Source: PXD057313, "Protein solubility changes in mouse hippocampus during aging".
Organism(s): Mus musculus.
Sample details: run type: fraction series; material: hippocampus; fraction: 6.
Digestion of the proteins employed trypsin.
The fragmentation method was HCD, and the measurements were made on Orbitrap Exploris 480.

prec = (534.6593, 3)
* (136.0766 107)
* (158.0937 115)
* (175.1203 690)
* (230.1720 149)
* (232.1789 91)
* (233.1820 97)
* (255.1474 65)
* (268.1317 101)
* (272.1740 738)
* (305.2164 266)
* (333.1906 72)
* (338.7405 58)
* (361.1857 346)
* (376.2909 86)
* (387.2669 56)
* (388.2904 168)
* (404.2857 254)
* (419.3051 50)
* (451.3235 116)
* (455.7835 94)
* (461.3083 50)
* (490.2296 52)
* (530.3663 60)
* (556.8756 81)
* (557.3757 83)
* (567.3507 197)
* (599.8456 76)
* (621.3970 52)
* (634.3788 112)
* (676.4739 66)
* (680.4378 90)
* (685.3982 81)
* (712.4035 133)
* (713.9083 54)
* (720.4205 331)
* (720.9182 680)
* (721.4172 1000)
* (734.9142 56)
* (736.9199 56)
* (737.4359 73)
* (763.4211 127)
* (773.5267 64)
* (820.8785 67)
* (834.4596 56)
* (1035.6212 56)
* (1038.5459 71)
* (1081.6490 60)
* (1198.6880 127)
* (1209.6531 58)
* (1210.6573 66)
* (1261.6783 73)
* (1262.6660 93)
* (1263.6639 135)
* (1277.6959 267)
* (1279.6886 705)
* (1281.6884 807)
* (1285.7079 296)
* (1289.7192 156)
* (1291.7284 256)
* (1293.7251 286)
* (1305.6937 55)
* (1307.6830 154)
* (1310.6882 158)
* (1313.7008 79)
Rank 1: (+304.21)-VYIK(+304.21)EGER
Certainty: high, 99%
Close rivals: none close
Modifications: a TMTpro tag on the N-terminus and a TMTpro tag on K4; Calculated monoisotopic mass: 1600.9434 Da; Precursor error: +7.9 ppm; Share of listed intensity explained: 24%; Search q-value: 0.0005; Species: Mus musculus
Explained peaks:
* (136.0766 107) <Y immonium>
* (158.0937 115) <y1-NH3>
* (175.1203 690) <y1>
* (230.1720 149) <?>
* (232.1789 91) <?>
* (233.1820 97) <?>
* (255.1474 65) <?>
* (268.1317 101) <?>
* (272.1740 738) <?>
* (305.2164 266) <intact tag>
* (333.1906 72) <?>
* (338.7405 58) <?>
* (361.1857 346) <y3>
* (376.2909 86) <a1>
* (387.2669 56) <?>
* (388.2904 168) <?>
* (404.2857 254) <b1>
* (419.3051 50) <?>
* (451.3235 116) <?>
* (455.7835 94) <?>
* (461.3083 50) <?>
* (490.2296 52) <y4>
* (530.3663 60) <?>
* (556.8756 81) <b4(2+)>
* (557.3757 83) <b4(2+) iso1>
* (567.3507 197) <b2>
* (599.8456 76) <y7(2+)>
* (621.3970 52) <b5(2+)>
* (634.3788 112) <?>
* (676.4739 66) <?>
* (680.4378 90) <b3>
* (685.3982 81) <?>
* (712.4035 133) <?>
* (713.9083 54) <?>
* (720.4205 331) <?>
* (720.9182 680) <?>
* (721.4172 1000) <?>
* (734.9142 56) <?>
* (736.9199 56) <?>
* (737.4359 73) <?>
* (763.4211 127) <?>
* (773.5267 64) <?>
* (820.8785 67) <?>
* (834.4596 56) <?>
* (1035.6212 56) <y6>
* (1038.5459 71) <?>
* (1081.6490 60) <?>
* (1198.6880 127) <y7>
* (1209.6531 58) <?>
* (1210.6573 66) <?>
* (1261.6783 73) <?>
* (1262.6660 93) <?>
* (1263.6639 135) <?>
* (1277.6959 267) <?>
* (1279.6886 705) <?>
* (1281.6884 807) <?>
* (1285.7079 296) <?>
* (1289.7192 156) <?>
* (1291.7284 256) <?>
* (1293.7251 286) <?>
* (1305.6937 55) <?>
* (1307.6830 154) <?>
* (1310.6882 158) <?>
* (1313.7008 79) <?>